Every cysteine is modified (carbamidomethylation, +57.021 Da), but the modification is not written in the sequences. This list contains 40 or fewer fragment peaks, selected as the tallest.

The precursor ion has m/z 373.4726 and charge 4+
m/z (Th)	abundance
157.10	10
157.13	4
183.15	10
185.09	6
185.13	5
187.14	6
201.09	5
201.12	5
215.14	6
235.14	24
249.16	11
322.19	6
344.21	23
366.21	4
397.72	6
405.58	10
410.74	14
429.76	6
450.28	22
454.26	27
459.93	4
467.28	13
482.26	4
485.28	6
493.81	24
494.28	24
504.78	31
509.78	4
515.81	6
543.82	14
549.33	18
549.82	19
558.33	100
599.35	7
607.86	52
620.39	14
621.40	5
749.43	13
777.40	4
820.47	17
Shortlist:
  IYVEIERARLTK (90%)
Theoretical neutral mass: 1489.8617 Da; Error: -0.2 ppm; Matched intensity: 41%; Cleavages seen: 4 of 11; Protein match: 26S proteasome non-ATPase regulatory subunit 12 (PSMD12, O00232); Taxon: Homo sapiens; Precursor neutral mass: 1489.861 Da
Ion assignments: 558.33 (y9++), 607.86 (y10++), 493.81 (y8++), 549.82 (y9-NH3++), 249.16 (a2), 405.58 (y10+++), 599.35 (y10-NH3++), 187.14 (int. LT-CO), 215.14 (int. LT), 459.93 (y11+++)

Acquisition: organism=Homo sapiens. Sample details: strain: NB4; material: cells; medium: RPMI-1640; method: label-free nanoLC-MS/MS, Q Exactive, Top10 HCD. The sample was digested using trypsin. MS/MS fragmentation: HCD.